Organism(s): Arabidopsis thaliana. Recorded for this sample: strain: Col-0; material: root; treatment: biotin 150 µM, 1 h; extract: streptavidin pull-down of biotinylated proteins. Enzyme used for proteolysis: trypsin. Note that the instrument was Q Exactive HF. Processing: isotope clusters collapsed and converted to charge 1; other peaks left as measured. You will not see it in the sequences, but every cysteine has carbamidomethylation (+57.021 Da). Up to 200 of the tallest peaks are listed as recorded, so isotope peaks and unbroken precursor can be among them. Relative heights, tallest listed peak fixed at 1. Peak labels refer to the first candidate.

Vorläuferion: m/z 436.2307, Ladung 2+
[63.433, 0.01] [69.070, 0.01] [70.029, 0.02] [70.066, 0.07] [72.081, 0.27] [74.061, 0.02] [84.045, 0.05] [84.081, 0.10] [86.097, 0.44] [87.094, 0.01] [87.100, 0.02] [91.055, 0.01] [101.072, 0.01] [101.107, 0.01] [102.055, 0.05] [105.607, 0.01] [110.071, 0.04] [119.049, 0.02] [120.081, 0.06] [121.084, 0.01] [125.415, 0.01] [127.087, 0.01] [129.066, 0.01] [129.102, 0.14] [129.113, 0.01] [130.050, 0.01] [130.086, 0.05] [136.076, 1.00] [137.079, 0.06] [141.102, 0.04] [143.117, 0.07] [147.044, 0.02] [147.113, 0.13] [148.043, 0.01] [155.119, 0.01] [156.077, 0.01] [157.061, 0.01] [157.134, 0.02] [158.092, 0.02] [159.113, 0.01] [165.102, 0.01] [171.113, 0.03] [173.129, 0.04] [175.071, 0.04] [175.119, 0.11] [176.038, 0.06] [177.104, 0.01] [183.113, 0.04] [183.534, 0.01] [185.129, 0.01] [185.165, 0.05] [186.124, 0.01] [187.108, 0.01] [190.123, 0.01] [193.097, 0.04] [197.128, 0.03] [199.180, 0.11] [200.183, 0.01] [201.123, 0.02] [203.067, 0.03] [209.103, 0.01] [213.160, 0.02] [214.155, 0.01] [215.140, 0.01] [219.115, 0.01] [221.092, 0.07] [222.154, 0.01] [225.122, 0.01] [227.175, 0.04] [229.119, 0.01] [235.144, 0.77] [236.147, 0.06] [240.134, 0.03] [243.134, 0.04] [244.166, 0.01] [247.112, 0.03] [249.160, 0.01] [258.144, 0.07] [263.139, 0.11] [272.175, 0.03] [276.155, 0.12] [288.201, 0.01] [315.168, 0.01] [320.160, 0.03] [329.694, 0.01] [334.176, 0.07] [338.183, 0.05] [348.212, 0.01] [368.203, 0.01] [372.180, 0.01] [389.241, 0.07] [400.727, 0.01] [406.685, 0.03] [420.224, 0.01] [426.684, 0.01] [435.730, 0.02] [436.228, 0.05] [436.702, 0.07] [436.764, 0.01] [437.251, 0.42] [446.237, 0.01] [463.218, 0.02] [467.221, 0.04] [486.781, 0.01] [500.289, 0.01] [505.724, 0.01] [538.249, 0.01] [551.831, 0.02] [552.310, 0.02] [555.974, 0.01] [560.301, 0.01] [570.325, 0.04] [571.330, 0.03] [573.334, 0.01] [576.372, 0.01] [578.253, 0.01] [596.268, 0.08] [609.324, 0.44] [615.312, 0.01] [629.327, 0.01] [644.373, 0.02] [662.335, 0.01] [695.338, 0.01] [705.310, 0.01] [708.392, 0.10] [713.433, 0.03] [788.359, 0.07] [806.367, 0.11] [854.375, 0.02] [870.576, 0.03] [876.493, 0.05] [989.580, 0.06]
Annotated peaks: 147.113 = y1+ +K, 276.155 = y2+ +E, 389.241 = y3+ +L, 609.324 = y5+ +GY, 708.392 = y6+ +V, 263.139 = b2+ +YV, 320.160 = b3+ +G, 129.102 = y1-H2O+, 130.086 = y1-NH3+, 258.144 = y2-H2O+, 235.144 = a2+, 436.228 = precursor++, 193.097 = int(GY-CO), 215.140 = int(LE-CO), 221.092 = int(GY), 225.122 = int(LE-H2O), 243.134 = int(LE), 334.176 = int(GYL), 463.218 = int(GYLE), 72.081 = immonium V, 84.045 = immonium E-H2O, 84.081 = immonium K-NH3, 86.097 = immonium L/I, 101.107 = immonium K, 102.055 = immonium E, 136.076 = immonium Y, 87.100 = immonium L/I 13C, 137.079 = immonium Y 13C, 236.147 = a2+ 13C
Assignment: YVGYLEK [99%]
Mods: none | Monoisotopic mass: 870.4487 Da | Mass error: -2.1 ppm | Intensity explained: 62% | Bonds covered: 6 of 6 | Termini: one end was not made by the enzyme